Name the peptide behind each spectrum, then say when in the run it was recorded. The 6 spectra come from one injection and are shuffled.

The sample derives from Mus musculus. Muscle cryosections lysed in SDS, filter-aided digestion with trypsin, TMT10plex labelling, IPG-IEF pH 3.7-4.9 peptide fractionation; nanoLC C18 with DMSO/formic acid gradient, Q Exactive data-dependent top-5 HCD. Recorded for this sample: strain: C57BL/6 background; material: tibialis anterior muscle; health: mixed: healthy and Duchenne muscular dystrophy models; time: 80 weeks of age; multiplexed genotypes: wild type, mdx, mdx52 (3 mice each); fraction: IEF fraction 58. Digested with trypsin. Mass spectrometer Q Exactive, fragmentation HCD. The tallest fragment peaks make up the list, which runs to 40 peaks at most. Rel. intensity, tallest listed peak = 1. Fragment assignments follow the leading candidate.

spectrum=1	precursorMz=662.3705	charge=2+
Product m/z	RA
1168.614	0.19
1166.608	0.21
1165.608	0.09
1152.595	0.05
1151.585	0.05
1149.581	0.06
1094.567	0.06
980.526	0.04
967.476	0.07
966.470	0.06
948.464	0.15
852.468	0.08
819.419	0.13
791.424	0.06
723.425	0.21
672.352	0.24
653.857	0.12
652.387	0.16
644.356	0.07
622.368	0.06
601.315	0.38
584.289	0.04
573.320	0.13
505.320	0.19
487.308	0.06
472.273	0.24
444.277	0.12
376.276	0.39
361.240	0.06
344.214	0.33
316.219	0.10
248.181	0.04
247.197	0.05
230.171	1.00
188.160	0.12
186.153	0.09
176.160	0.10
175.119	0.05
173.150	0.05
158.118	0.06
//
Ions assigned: {"376.276": "y1 +K(+229.16)", "505.320": "y2 +E", "652.387": "y3 +F", "723.425": "y4 +A", "852.468": "y5 +E", "980.526": "y6 +Q", "344.214": "b1 +(+229.16)-N", "472.273": "b2 +Q", "601.315": "b3 +E", "672.352": "b4 +A", "819.419": "b5 +F", "948.464": "b6 +E", "487.308": "y2-H2O", "584.289": "b3-NH3", "316.219": "a1", "444.277": "a2", "573.320": "a3", "644.356": "a4", "791.424": "a5", "653.857": "precursor-NH3 2+", "230.171": "whole tag"}
Top candidate: (+229.16)-NQEAFEK(+229.16) - 99%
tR = 26.1 min

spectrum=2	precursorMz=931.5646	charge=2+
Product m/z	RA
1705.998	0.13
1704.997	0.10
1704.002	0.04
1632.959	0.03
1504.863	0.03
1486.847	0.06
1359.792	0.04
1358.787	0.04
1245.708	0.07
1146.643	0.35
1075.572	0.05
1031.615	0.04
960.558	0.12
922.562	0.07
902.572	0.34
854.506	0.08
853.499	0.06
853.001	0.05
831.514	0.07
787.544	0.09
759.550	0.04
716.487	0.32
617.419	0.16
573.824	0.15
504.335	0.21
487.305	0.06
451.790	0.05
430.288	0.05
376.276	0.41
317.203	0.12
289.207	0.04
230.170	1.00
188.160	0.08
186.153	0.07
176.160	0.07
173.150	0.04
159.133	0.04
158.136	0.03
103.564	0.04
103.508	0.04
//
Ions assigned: {"376.276": "y1 +K(+229.16)", "504.335": "y2 +Q", "617.419": "y3 +L", "716.487": "y4 +V", "831.514": "y5 +D", "960.558": "y6 +E", "317.203": "b1 +(+229.16)-S", "430.288": "b2 +L", "787.544": "b3 +K(+229.16)", "902.572": "b4 +D", "1031.615": "b5 +E", "1146.643": "b6 +D", "573.824": "b6 2+", "1245.708": "b7 +V", "1358.787": "b8 +L", "1486.847": "b9 +Q", "487.305": "y2-NH3", "289.207": "a1", "759.550": "a3", "922.562": "precursor-H2O 2+", "230.170": "whole tag", "1359.792": "b8 iso1"}
Top candidate: (+229.16)-SLK(+229.16)DEDVLQK(+229.16) - 99%
tR = 37.1 min

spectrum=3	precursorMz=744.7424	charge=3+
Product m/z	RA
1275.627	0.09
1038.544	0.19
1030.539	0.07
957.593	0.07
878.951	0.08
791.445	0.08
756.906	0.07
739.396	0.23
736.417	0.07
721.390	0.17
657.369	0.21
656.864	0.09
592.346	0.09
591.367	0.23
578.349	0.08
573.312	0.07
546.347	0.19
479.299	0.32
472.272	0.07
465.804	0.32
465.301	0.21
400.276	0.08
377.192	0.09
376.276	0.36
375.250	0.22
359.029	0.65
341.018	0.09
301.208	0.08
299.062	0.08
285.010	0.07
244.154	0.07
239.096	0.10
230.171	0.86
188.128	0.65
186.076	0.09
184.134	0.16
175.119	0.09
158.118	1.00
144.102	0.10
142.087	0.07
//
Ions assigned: {"376.276": "y1 +K(+229.16)", "591.367": "y3 +NT", "791.445": "y5 +AE", "1275.627": "y9", "472.272": "b2 +(+229.16)-NQ", "957.593": "b4 +K(+229.16)Q", "479.299": "b4 2+", "592.346": "b6 2+ +PE", "656.864": "b7 2+ +E", "721.390": "b8 2+ +E", "756.906": "b9 2+ +A", "230.171": "whole tag"}
Top candidate: (+229.16)-NQK(+229.16)QPEEEAENTK(+229.16) - 99%
tR = 18.9 min

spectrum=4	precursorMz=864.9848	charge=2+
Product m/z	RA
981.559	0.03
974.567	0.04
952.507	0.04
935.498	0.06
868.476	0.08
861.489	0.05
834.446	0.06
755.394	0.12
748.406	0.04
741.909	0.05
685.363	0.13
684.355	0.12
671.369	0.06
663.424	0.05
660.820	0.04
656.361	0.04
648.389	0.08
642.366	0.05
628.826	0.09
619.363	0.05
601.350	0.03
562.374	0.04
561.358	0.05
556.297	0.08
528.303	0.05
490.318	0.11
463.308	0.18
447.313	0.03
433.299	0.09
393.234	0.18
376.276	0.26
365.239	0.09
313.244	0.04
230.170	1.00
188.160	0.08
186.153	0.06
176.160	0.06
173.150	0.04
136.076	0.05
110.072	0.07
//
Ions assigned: {"376.276": "y1 +K(+229.16)", "490.318": "y2 +N", "619.363": "y3 +E", "748.406": "y4 +E", "861.489": "y5 +L", "974.567": "y6 +I", "393.234": "b1 +(+229.16)-Y", "556.297": "b2 +Y", "684.355": "b3 +Q", "755.394": "b4 +A", "868.476": "b5 +I", "981.559": "b6 +L", "601.350": "y3-H2O", "365.239": "a1", "528.303": "a2", "656.361": "a3", "136.076": "Imm-Y", "230.170": "whole tag"}
Top candidate: (+229.16)-YYQAILEENK(+229.16) - 99%
tR = 46.0 min

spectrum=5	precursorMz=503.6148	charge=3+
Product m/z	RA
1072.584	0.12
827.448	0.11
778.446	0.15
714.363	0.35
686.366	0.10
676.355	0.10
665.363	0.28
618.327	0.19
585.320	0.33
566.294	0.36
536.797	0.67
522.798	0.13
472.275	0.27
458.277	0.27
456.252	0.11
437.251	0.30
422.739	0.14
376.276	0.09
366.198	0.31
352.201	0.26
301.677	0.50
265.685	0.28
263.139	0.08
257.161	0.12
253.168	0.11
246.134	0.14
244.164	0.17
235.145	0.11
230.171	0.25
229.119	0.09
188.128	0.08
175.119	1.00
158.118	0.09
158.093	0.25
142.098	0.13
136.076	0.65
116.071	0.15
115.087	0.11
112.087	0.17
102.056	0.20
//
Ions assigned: {"175.119": "y1 +R", "437.251": "y3 +YV", "566.294": "y4 +E", "665.363": "y5 +V", "778.446": "y6 +L", "244.164": "b2 2+ +(+229.16)-TR", "301.677": "b3 2+ +D", "366.198": "b4 2+ +E", "422.739": "b5 2+ +L", "472.275": "b6 2+ +V", "1072.584": "b7 +E", "536.797": "b7 2+", "618.327": "b8 2+ +Y", "158.093": "y1-NH3", "257.161": "y2-NH3", "585.320": "b3-NH3", "714.363": "b4-NH3", "827.448": "b5-NH3", "229.119": "VE internal", "235.145": "YV-CO internal", "263.139": "YV internal", "102.056": "Imm-E", "112.087": "Imm-R-NH3", "136.076": "Imm-Y", "230.171": "whole tag"}
Top candidate: (+229.16)-TRDELVEYVR - 99%
tR = 31.7 min

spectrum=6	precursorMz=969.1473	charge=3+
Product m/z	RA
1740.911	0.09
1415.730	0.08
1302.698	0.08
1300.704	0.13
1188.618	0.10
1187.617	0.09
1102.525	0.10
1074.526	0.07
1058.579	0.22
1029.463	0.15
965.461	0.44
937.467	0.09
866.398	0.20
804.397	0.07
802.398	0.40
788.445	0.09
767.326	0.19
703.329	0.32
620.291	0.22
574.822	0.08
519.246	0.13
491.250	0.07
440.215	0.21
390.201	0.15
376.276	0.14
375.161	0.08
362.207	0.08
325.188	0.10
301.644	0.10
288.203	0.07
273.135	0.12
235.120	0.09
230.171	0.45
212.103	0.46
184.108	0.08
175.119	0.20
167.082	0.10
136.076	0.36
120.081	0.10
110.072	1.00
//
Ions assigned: {"175.119": "y1 +R", "288.203": "y2 +L", "788.445": "y6", "1058.579": "y9 +GNV", "1187.617": "y10 +E", "1300.704": "y11 +L", "1415.730": "y12 +D", "390.201": "b1 +(+229.16)-C(+57.02)", "519.246": "b2 +E", "620.291": "b3 +T", "767.326": "b4 +M(+15.99)", "866.398": "b5 +V", "1029.463": "b6 +Y", "703.329": "b4-CH4SO", "802.398": "b5-CH4SO", "965.461": "b6-CH4SO", "1102.525": "b7-CH4SO", "362.207": "a1", "491.250": "a2", "184.108": "PN-CO internal", "212.103": "PN internal", "235.120": "HP internal", "325.188": "PNI internal", "440.215": "PNID internal", "110.072": "Imm-H", "136.076": "Imm-Y", "230.171": "whole tag", "1188.618": "y10 iso1"}
Top candidate: (+229.16)-C(+57.02)ETM(+15.99)VYHPNIDLEGNVC(+57.02)LNILR - 99%
tR = 51.7 min